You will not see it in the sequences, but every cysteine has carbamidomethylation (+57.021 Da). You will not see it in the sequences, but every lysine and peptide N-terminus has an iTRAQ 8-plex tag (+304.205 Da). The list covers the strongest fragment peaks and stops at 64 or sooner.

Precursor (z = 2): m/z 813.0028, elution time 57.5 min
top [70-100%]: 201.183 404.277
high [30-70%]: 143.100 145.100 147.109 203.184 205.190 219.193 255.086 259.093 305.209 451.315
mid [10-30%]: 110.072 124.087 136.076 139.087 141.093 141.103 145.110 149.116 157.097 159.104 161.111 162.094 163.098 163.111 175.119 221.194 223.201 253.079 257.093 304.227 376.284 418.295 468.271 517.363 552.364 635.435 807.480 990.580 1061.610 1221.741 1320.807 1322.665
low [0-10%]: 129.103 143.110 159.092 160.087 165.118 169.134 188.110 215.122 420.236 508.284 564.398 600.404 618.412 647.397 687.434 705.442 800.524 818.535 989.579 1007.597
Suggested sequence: VLTSLGDAIK
Confidence: 0.99
Chemical formula: C59[13C]14H129N17[15N]2O21
Monoisotopic mass: 1624.0021 Da
Explained intensity: 30%
Backbone bonds with an ion: 8 of 9
Protein: Hemoglobin subunit gamma-2 (HBG2, P69892)
Residues: 68-77
Observed mass: 1623.991 Da
Interpreted peaks: b1 = 404.28 | y1 = 451.32 | whole tag = 305.21 | b2 = 517.36 | y3 = 635.44 | a1 = 376.28 | b7 = 990.58 | b8 = 1061.61 | y9 = 1221.74 | y5 = 807.48 | y2 = 564.40 | b4 = 705.44 | b4-H2O = 687.43 | b3-H2O = 600.40 | b3 = 618.41 | b5-H2O = 800.52 | y7 = 1007.60 | b5 = 818.54 | y7-H2O = 989.58

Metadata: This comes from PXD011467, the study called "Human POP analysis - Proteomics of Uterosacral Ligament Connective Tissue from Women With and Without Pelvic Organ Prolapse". The biological material was derived from Homo sapiens. Protease: trypsin. Instrument = Q Exactive.